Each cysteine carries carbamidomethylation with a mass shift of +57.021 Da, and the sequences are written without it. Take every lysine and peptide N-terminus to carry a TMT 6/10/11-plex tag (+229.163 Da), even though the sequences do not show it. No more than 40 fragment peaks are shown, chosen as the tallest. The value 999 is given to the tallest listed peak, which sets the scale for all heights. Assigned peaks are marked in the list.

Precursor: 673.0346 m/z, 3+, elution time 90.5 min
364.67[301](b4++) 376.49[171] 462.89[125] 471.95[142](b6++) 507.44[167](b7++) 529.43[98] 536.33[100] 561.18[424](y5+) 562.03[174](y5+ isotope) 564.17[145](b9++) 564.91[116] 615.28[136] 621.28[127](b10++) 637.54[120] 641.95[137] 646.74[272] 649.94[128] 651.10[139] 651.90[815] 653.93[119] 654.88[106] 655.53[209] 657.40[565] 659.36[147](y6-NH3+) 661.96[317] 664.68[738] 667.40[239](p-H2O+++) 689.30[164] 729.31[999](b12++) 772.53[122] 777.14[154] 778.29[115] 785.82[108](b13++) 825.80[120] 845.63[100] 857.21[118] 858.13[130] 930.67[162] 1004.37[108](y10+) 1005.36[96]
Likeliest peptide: RVQDLTAGGITDIGSER, almost certain
Error: +0.8 ppm; Explained intensity: 35%; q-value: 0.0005; Species: Mus musculus; Measured neutral mass: 2016.082 Da; Residues the ladder does not order: R1-D4, L5-T6, T11-D12, G14-R17

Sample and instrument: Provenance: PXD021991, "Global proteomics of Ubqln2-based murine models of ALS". The study's record names Homo sapiens and Mus musculus. Conditions of this sample: material: hippocampus; tmt channels: Ubqln2 knockout and wild type littermates mixed; method: TMT10-plex SPS-MS3, Orbitrap Fusion; fraction: 4. Protease for the digest: trypsin. Spectra were acquired by CID fragmentation. Fragments were measured at unit resolution, so match them within 0.5 m/z.